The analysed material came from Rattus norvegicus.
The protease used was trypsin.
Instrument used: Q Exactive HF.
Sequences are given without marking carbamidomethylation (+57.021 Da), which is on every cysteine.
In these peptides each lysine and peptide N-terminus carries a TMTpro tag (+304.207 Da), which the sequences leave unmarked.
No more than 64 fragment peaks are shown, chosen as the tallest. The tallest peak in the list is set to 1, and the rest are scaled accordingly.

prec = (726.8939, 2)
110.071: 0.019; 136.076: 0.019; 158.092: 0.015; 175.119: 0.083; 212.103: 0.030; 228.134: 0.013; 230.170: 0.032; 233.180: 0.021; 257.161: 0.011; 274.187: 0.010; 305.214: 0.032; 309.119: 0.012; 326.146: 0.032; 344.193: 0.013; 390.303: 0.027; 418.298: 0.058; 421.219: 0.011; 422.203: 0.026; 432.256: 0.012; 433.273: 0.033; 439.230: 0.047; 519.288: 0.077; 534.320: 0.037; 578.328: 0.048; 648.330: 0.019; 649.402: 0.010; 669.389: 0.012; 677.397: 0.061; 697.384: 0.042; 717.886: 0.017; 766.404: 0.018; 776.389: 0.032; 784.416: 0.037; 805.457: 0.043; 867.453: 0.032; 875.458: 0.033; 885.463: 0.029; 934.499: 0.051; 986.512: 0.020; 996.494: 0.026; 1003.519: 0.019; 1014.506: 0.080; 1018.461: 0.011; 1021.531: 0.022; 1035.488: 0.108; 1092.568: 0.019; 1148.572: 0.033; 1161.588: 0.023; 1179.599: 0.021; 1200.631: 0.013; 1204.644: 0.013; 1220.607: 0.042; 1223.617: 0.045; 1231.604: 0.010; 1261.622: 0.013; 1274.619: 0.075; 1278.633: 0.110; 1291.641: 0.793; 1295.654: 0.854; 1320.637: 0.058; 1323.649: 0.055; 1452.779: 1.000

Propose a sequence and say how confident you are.
* LCVQESASVR (0.99)

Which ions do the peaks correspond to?
158.092 → y(1)-NH3+
175.119 → y(1)+
257.161 → y(2)-NH3+
274.187 → y(2)+
305.214 → intact tag
344.193 → y(3)-NH3+
390.303 → a(1)+
418.298 → b(1)+
432.256 → y(4)+
519.288 → y(5)+
578.328 → b(2)+
648.330 → y(6)+
649.402 → a(3)+
677.397 → b(3)+
717.886 → p-H2O++
776.389 → y(7)+
805.457 → b(4)+
875.458 → y(8)+
934.499 → b(5)+
1003.519 → b(6)-H2O+
1018.461 → y(9)-NH3+
1021.531 → b(6)+
1035.488 → y(9)+
1092.568 → b(7)+
1161.588 → b(8)-H2O+
1179.599 → b(8)+
1452.779 → p+

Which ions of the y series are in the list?
y1, y2, y4, y5, y6, y7, y8 and y9.

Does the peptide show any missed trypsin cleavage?
The peptide contains none.

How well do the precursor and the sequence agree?
The m/z calculates to 726.8936, so the error is +0.4 ppm.

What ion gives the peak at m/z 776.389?
That's y(7)+ at m/z 776.389, in other words the last 7 residues (QESASVR), charge 1+.